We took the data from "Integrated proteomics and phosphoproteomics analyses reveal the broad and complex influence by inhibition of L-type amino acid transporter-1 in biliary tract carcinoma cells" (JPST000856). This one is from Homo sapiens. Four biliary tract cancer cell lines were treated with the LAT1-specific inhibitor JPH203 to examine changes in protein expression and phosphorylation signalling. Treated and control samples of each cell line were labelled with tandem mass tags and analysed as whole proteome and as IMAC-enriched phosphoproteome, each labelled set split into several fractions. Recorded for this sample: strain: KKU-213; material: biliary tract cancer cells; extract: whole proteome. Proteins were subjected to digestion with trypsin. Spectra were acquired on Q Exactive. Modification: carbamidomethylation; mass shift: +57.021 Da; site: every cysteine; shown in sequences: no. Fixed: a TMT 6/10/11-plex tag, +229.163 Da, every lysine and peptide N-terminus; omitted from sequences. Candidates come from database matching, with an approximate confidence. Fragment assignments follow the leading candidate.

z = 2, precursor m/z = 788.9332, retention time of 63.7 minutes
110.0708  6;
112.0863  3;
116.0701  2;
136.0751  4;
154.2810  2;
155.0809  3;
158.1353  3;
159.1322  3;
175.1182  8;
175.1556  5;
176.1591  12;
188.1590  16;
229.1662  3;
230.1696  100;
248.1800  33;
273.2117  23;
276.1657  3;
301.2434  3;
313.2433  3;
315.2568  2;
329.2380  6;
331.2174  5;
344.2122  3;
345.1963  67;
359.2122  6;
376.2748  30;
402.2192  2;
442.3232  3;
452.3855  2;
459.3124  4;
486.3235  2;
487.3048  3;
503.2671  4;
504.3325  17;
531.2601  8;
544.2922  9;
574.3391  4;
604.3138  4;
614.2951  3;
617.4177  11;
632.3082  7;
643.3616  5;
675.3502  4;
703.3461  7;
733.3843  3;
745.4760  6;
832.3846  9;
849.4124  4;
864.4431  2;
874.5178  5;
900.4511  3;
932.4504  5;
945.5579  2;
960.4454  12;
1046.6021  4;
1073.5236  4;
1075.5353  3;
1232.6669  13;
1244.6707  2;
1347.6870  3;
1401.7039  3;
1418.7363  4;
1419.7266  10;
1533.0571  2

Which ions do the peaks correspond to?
[(376.27, "y1 +K"), (504.33, "y2 +Q"), (617.42, "y3 +L"), (745.48, "y4 +Q"), (874.52, "y5 +E"), (945.56, "y6 +A"), (1046.60, "y7 +T"), (1232.67, "y9 +GE"), (345.20, "b1 +N(+0.98)"), (402.22, "b2 +G"), (531.26, "b3 +E"), (632.31, "b4 +T"), (703.35, "b5 +A"), (832.38, "b6 +E"), (960.45, "b7 +Q"), (1073.52, "b8 +L"), (486.32, "y2-H2O"), (487.30, "y2-NH3"), (614.30, "b4-H2O"), (503.27, "a3"), (604.31, "a4"), (675.35, "a5"), (932.45, "a7"), (230.17, "cleaved tag")]

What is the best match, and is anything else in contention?
N(+0.98)GETAEQLQK (firm)

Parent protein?
Protein mono-ADP-ribosyltransferase PARP4 (PARP4, Q9UKK3), residues 310 to 319.

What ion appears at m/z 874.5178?
That's y5 at m/z 874.5178, in other words the last 5 residues (EQLQK), charge 1+.

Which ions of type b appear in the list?
b1, b2, b3, b4, b5, b6, b7 and b8.

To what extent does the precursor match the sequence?
Theory gives m/z 788.9328; the error is then +0.5 ppm.